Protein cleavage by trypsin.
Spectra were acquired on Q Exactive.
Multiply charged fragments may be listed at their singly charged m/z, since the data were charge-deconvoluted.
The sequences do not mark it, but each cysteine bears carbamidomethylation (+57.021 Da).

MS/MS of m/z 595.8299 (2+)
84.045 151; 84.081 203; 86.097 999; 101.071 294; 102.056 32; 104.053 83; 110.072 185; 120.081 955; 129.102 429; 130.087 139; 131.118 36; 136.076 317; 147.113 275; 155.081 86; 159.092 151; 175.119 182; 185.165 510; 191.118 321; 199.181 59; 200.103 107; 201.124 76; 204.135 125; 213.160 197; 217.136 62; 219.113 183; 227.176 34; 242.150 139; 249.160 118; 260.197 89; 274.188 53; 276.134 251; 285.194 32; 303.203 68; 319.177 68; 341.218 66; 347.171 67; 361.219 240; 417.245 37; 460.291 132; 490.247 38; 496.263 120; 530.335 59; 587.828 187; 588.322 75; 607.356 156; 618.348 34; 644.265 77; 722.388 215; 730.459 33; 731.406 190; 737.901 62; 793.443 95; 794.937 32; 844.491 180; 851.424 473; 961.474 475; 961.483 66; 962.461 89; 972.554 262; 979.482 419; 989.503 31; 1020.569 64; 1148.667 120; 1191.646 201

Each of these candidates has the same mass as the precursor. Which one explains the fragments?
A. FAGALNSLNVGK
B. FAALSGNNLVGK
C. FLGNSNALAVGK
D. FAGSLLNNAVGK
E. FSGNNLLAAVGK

Option A, FAGALNSLNVGK. b and y ion matches: 11 for A, 6 for B, 3 for C, 6 for D and 3 for E.

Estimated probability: 99%
Peak annotations:
* 84.081 = immonium K-NH3
* 86.097 = immonium L/I
* 120.081 = immonium F
* 129.102 = y1-H2O
* 130.087 = y1-NH3
* 147.113 = y1
* 191.118 = a2
* 200.103 = int(AGA)
* 204.135 = y2
* 219.113 = b2
* 242.150 = int(GAL)
* 276.134 = b3
* 285.194 = y3-H2O
* 303.203 = y3
* 319.177 = a4
* 347.171 = b4
* 417.245 = y4
* 530.335 = y5
* 731.406 = y7
* 844.491 = y8
* 972.554 = y10